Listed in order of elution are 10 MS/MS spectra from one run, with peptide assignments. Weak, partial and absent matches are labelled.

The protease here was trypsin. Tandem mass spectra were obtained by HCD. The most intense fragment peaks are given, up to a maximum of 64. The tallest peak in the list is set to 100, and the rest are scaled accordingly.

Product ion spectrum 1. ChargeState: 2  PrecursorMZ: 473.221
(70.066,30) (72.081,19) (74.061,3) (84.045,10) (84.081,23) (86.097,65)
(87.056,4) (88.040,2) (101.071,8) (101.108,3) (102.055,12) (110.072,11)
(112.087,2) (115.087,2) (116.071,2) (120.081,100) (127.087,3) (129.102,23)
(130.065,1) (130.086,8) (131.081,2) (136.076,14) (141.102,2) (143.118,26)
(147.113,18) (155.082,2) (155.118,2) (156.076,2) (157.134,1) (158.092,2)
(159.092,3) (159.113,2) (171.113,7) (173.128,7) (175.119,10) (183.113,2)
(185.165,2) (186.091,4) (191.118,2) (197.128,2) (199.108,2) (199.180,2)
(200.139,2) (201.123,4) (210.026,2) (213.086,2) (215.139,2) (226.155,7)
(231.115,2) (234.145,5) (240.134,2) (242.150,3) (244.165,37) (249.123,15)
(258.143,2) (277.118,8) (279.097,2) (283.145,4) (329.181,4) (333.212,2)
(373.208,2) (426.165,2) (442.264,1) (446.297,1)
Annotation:
| m/z | ion |
|---|---|
| 147.113 | y1 +K |
| 244.165 | y2 +P |
| 277.118 | b2 +FE |
| 129.102 | y1-H2O |
| 130.086 | y1-NH3 |
| 226.155 | y2-H2O |
| 249.123 | a2 |
| 213.086 | internal-DP |
| 279.097 | internal-YD |
| 426.165 | internal-FYD |
| 70.066 | imm P |
| 84.045 | imm E-H2O |
| 84.081 | imm K-NH3 |
| 88.040 | imm D |
| 101.108 | imm K |
| 102.055 | imm E |
| 120.081 | imm F |
| 136.076 | imm Y |
Interpretation: FEFYDPK
Posterior probability: 80%
Observed mass: 944.427 Da

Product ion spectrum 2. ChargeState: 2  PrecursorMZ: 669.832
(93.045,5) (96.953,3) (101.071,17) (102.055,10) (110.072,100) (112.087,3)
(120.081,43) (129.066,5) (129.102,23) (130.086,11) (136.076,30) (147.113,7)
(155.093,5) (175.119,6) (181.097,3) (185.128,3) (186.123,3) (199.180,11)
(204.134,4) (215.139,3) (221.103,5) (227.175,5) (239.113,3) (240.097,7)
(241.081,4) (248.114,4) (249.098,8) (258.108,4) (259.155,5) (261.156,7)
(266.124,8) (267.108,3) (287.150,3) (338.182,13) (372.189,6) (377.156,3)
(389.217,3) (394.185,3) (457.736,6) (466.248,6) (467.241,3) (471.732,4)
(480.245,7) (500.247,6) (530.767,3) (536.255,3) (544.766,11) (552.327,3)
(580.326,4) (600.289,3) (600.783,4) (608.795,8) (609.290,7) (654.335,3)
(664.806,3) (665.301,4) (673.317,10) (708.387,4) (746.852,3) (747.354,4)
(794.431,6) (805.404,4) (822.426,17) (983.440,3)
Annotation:
| m/z | ion |
|---|---|
| 175.119 | y1 +R |
| 338.182 | y2 +Y |
| 983.440 | y8 |
| 227.175 | b2 +LL |
| 199.180 | a2 |
| 101.071 | imm Q |
| 102.055 | imm E |
| 112.087 | imm R-NH3 |
| 136.076 | imm Y |
Interpretation: LLESLSQDDYR
Posterior probability: 90%
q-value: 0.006
Observed mass: 1337.649 Da
Residues the ladder does not order: S4-D9

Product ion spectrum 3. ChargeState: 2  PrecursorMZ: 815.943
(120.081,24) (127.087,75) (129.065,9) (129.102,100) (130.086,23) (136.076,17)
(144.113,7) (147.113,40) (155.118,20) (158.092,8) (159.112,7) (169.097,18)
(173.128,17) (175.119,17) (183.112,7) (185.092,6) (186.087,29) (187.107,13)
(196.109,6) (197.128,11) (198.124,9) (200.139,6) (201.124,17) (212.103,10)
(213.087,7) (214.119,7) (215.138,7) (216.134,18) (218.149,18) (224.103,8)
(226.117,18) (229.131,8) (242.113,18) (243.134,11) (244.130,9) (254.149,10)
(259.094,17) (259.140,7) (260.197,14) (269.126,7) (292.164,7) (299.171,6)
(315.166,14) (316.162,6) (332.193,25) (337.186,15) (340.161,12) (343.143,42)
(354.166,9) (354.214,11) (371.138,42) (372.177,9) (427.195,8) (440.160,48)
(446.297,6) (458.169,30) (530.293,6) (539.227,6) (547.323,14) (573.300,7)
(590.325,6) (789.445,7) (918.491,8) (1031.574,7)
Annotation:
| m/z | ion |
|---|---|
| 147.113 | y1 +K |
| 218.149 | y2 +A |
| 332.193 | y3 +N |
| 547.323 | y5 +SK |
| 789.445 | y7 +EL |
| 918.491 | y8 +E |
| 1031.574 | y9 +I |
| 187.107 | b2 +VS |
| 129.102 | y1-H2O |
| 130.086 | y1-NH3 |
| 200.139 | y2-H2O |
| 201.124 | y2-NH3 |
| 315.166 | y3-NH3 |
| 530.293 | y5-NH3 |
| 169.097 | b2-H2O |
| 159.112 | a2 |
| 354.166 | internal-IEE-H2O |
| 372.177 | internal-IEE |
Interpretation: VSREQIEELSKNAK
Posterior probability: 99%
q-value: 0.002
Observed mass: 1629.871 Da
Residues the ladder does not order: V1-S2, R3-Q5, E8-L9, S10-K11

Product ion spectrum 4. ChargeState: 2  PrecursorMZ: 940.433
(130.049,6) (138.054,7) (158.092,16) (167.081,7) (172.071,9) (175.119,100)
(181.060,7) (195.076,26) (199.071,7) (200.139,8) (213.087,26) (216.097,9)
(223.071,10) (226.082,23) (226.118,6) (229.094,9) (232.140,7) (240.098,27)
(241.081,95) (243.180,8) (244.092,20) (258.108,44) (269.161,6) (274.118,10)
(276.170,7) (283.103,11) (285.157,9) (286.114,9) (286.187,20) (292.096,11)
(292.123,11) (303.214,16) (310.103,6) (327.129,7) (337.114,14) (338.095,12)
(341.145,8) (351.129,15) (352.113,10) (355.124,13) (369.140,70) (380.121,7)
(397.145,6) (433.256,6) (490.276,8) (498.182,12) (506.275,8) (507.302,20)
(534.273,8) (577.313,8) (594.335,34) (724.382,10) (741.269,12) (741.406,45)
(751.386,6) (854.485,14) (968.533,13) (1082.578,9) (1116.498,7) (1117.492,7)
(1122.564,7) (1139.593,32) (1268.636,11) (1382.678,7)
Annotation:
| m/z | ion |
|---|---|
| 175.119 | y1 +R |
| 303.214 | y2 +K |
| 507.302 | y4 +GF |
| 594.335 | y5 +S |
| 741.406 | y6 +F |
| 854.485 | y7 +I |
| 968.533 | y8 +N |
| 1082.578 | y9 +N |
| 1139.593 | y10 +G |
| 1268.636 | y11 +E |
| 1382.678 | y12 +N |
| 241.081 | b2 +[Gln->pyro-Glu]-QE |
| 369.140 | b3 +Q |
| 498.182 | b4 +E |
| 741.269 | b6 +NE |
| 158.092 | y1-NH3 |
| 286.187 | y2-NH3 |
| 433.256 | y3-NH3 |
| 490.276 | y4-NH3 |
| 577.313 | y5-NH3 |
| 724.382 | y6-NH3 |
| 1122.564 | y10-NH3 |
| 223.071 | b2-H2O |
| 351.129 | b3-H2O |
| 352.113 | b3-NH3 |
| 213.087 | a2 |
| 341.145 | a3 |
| 172.071 | internal-GN |
| 216.097 | internal-EN-CO |
| 226.082 | internal-EN-H2O |
| 229.094 | internal-NN |
| 240.098 | internal-EQ-H2O |
| 244.092 | internal-EN |
| 258.108 | internal-EQ |
| 276.170 | internal-FK |
| 286.114 | internal-GNN |
Interpretation: [Gln->pyro-Glu]-QEQENEGNNIFSGFKR
Posterior probability: 99%
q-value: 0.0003
Observed mass: 1878.851 Da
Residues the ladder does not order: Q1-E2, G13-F14

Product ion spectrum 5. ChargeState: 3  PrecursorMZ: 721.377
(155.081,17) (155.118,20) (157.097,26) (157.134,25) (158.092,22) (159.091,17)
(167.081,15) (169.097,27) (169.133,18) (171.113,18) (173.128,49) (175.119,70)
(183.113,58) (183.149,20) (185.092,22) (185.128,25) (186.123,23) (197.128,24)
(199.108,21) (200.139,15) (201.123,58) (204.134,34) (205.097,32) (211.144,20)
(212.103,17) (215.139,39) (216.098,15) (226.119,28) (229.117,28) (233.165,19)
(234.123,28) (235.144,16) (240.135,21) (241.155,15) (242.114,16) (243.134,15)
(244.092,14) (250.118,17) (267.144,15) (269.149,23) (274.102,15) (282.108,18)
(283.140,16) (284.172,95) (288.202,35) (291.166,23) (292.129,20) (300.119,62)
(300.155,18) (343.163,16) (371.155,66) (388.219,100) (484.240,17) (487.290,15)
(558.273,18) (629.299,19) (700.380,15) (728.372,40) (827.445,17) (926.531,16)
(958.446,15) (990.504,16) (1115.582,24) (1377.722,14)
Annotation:
| m/z | ion |
|---|---|
| 204.134 | y2 +GK |
| 291.166 | y3 +S |
| 388.219 | y4 +P |
| 487.290 | y5 +V |
| 1115.582 | y11 |
| 1377.722 | y13 +YV |
| 201.123 | b2 +IS |
| 186.123 | y2-H2O |
| 235.144 | y5-H2O(2+) |
| 183.113 | b2-H2O |
| 173.128 | a2 |
| 242.114 | internal-PSG |
| 274.102 | internal-SDA |
| 282.108 | internal-PSD-H2O |
| 300.119 | internal-PSD |
| 300.155 | internal-DAI |
| 371.155 | internal-PSDA |
| 484.240 | internal-PSDAI |
Interpretation: ISTPSDAIYVGLGTHYVPSGK
Posterior probability: 90%
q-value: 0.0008
Observed mass: 2161.109 Da
Residues the ladder does not order: I1-S2, T3-I8, Y9-V10, G11-Y16, G20-K21

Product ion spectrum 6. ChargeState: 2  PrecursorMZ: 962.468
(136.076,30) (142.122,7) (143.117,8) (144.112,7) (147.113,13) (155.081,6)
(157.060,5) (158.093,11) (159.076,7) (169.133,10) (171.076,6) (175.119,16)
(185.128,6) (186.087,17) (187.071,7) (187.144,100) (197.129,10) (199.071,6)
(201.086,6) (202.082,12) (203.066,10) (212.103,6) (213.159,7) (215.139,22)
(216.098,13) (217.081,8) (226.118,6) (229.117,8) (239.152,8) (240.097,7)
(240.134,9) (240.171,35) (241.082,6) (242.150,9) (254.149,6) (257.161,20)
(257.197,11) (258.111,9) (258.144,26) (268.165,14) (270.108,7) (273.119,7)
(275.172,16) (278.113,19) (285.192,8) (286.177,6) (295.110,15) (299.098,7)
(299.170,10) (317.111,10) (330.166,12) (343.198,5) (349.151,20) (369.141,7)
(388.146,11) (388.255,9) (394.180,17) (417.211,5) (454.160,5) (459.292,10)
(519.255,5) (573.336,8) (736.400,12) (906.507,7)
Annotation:
| m/z | ion |
|---|---|
| 147.113 | y1 +K |
| 275.172 | y2 +Q |
| 388.255 | y3 +I |
| 459.292 | y4 +A |
| 573.336 | y5 +N |
| 736.400 | y6 +Y |
| 906.507 | y8 +GI |
| 215.139 | b2 +TI |
| 330.166 | b3 +D |
| 257.161 | y2-H2O |
| 258.144 | y2-NH3 |
| 197.129 | b2-H2O |
| 187.144 | a2 |
| 240.097 | internal-AEG-H2O |
| 258.111 | internal-AEG |
| 273.119 | internal-SNA |
| 299.098 | internal-DSN-H2O |
| 299.170 | internal-NAI |
| 317.111 | internal-DSN |
| 349.151 | internal-YNA |
| 388.146 | internal-DSNA |
| 136.076 | imm Y |
Interpretation: TIDSNASEAEGIYNAIQK
Posterior probability: 50%
Runners-up: TIDSNASEAEGIYNALQK (confidence 50%)
Observed mass: 1922.921 Da

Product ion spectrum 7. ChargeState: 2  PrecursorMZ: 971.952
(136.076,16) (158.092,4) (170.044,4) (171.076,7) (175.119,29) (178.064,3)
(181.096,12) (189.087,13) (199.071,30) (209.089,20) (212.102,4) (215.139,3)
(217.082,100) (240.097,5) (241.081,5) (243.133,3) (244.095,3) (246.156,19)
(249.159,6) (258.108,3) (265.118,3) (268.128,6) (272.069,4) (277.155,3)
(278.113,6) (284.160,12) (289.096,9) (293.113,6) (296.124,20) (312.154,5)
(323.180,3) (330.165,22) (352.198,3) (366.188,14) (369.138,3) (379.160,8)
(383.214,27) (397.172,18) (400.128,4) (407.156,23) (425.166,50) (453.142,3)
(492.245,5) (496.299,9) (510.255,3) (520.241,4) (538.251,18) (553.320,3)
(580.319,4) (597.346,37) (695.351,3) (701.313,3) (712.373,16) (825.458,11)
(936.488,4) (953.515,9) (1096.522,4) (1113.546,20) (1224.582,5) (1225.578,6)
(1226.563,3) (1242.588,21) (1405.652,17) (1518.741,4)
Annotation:
| m/z | ion |
|---|---|
| 175.119 | y1 +R |
| 246.156 | y2 +A |
| 383.214 | y3 +H |
| 496.299 | y4 +I |
| 597.346 | y5 +T |
| 712.373 | y6 +D |
| 825.458 | y7 +L |
| 953.515 | y8 +Q |
| 1113.546 | y9 +C[Carbamidomethyl] |
| 1242.588 | y10 +E |
| 1405.652 | y11 +Y |
| 1518.741 | y12 +L |
| 209.089 | b2 +[Gln->pyro-Glu]-QP |
| 296.124 | b3 +S |
| 425.166 | b4 +E |
| 538.251 | b5 +L |
| 701.313 | b6 +Y |
| 158.092 | y1-NH3 |
| 366.188 | y3-NH3 |
| 580.319 | y5-NH3 |
| 695.351 | y6-NH3 |
| 936.488 | y8-NH3 |
| 1096.522 | y9-NH3 |
| 1224.582 | y10-H2O |
| 278.113 | b3-H2O |
| 407.156 | b4-H2O |
| 520.241 | b5-H2O |
| 181.096 | a2 |
| 268.128 | a3 |
| 397.172 | a4 |
| 510.255 | a5 |
| 189.087 | internal-SE-CO |
| 199.071 | internal-SE-H2O |
| 215.139 | internal-TI |
| 217.082 | internal-SE |
| 243.133 | internal-EL |
| 249.159 | internal-LY-CO |
| 265.118 | internal-YE-CO |
| 277.155 | internal-LY |
| 289.096 | internal-C[Carbamidomethyl]Q |
| 293.113 | internal-YE |
| 312.154 | internal-SEL-H2O |
| 330.165 | internal-SEL |
| 352.198 | internal-TIH |
| 453.142 | internal-YEC[Carbamidomethyl] |
| 136.076 | imm Y |
| 1225.578 | y10-H2O+i |
Interpretation: [Gln->pyro-Glu]-QPSELYEC[Carbamidomethyl]QLDTIHAR
Posterior probability: 99%
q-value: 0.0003
Observed mass: 1941.889 Da
Residues the ladder does not order: Q1-P2

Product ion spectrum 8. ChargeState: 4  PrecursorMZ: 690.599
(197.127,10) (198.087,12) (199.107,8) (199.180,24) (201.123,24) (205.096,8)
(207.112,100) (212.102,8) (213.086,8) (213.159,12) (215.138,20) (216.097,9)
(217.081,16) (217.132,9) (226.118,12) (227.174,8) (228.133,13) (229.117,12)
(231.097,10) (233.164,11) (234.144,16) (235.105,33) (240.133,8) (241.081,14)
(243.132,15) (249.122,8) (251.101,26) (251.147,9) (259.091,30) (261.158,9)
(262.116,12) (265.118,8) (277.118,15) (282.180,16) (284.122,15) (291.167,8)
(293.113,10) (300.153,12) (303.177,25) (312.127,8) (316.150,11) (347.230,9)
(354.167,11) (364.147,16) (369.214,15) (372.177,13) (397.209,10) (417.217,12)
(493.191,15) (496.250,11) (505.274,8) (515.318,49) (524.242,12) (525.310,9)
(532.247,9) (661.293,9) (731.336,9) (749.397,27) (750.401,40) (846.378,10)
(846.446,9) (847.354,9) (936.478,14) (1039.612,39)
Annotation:
| m/z | ion |
|---|---|
| 234.144 | y2 +SK |
| 347.230 | y3 +L |
| 515.318 | y5 +PA |
| 1039.612 | y10 |
| 846.446 | y16(2+) |
| 235.105 | b2 +SF |
| 364.147 | b3 +E |
| 493.191 | b4 +E |
| 201.123 | y4-NH3(2+) |
| 207.112 | a2 |
| 282.180 | internal-PAL |
| 284.122 | internal-PAD |
| 300.153 | internal-IAD |
| 354.167 | internal-EEL-H2O |
| 369.214 | internal-PALS |
| 372.177 | internal-EEL |
| 397.209 | internal-PADL |
Interpretation: SFEELIADYESGELHPADLKPALSK
Posterior probability: 90%
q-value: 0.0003
Observed mass: 2758.367 Da
Residues the ladder does not order: S1-F2, L5-Y9, E10-H15, P16-K20, P21-A22, S24-K25

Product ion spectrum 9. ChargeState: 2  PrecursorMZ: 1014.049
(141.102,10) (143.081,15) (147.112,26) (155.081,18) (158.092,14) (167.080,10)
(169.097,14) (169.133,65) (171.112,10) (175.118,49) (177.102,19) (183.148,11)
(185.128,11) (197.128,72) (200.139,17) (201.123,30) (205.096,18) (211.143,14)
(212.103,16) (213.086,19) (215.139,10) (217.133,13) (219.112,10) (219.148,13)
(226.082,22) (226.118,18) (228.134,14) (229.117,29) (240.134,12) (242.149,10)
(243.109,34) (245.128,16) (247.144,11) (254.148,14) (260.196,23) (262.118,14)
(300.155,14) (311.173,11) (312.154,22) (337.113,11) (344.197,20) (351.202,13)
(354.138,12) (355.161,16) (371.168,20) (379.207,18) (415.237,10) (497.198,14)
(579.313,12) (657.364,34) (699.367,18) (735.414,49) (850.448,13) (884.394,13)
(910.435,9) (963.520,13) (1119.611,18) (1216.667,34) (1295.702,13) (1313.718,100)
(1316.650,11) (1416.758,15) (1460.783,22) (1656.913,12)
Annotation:
| m/z | ion |
|---|---|
| 175.118 | y1 +R |
| 735.414 | y6 |
| 850.448 | y7 +D |
| 963.520 | y8 +I |
| 1119.611 | y10 +GV |
| 1216.667 | y11 +P |
| 1313.718 | y12 +P |
| 657.364 | y12(2+) |
| 1460.783 | y13 +F |
| 1656.913 | y15 +PV |
| 143.081 | b2 +AA |
| 158.092 | y1-NH3 |
| 1295.702 | y12-H2O |
| 254.148 | internal-PGV |
| 300.155 | internal-AID |
| 312.154 | internal-DPV |
| 344.197 | internal-PVF |
| 351.202 | internal-PPGV |
| 579.313 | internal-PPGVID |
Interpretation: AAIDPVFPPGVIDVYGIQR
Posterior probability: 99%
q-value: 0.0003
Observed mass: 2026.083 Da
Residues the ladder does not order: I3-D4, P5-V6, G10-V11, V14-Q18

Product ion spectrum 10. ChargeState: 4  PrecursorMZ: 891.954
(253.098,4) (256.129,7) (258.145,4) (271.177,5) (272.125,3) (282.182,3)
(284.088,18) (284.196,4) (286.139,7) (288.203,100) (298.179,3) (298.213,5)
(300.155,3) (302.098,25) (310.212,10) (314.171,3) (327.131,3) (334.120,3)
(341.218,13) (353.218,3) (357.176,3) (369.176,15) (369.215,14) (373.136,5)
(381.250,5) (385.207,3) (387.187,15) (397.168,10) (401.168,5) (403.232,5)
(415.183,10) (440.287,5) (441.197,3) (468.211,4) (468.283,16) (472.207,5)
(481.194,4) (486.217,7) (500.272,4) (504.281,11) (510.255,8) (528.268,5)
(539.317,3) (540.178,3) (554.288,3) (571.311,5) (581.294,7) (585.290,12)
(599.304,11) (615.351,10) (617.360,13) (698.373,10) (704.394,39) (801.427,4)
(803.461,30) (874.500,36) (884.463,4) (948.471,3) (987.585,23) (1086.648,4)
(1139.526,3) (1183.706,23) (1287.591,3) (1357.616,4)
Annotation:
| m/z | ion |
|---|---|
| 288.203 | y2 +IR |
| 403.232 | y3 +D |
| 504.281 | y4 +T |
| 617.360 | y5 +L |
| 704.394 | y6 +S |
| 803.461 | y7 +V |
| 874.500 | y8 +A |
| 987.585 | y9 +I |
| 1086.648 | y10 +V |
| 1183.706 | y11 +P |
| 302.098 | b3 +EGD |
| 415.183 | b4 +I |
| 528.268 | b5 +I |
| 599.304 | b6 +A |
| 698.373 | b7 +V |
| 271.177 | y2-NH3 |
| 284.088 | b3-H2O |
| 397.168 | b4-H2O |
| 510.255 | b5-H2O |
| 581.294 | b6-H2O |
| 387.187 | a4 |
| 500.272 | a5 |
| 571.311 | a6 |
| 256.129 | internal-PTG |
| 258.145 | internal-AVS |
| 284.196 | internal-IAV |
| 286.139 | internal-GDI |
| 298.179 | internal-VPT |
| 298.213 | internal-IIA |
| 310.212 | internal-PVI |
| 334.120 | internal-WM[Oxidation] |
| 369.215 | internal-AVPT |
| 381.250 | internal-IAVP |
| 468.283 | internal-PTGIV |
| 481.194 | internal-FWM[Oxidation] |
| 540.178 | internal-M[Oxidation]YND |
| 615.351 | internal-PTGIVF |
Interpretation: EGDIIAVPTGIVFWM[Oxidation]YNDQDTPVIAVSLTDIR
Posterior probability: 90%
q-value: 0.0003
Observed mass: 3563.787 Da
Residues the ladder does not order: E1-D3, P8-T21, I31-R32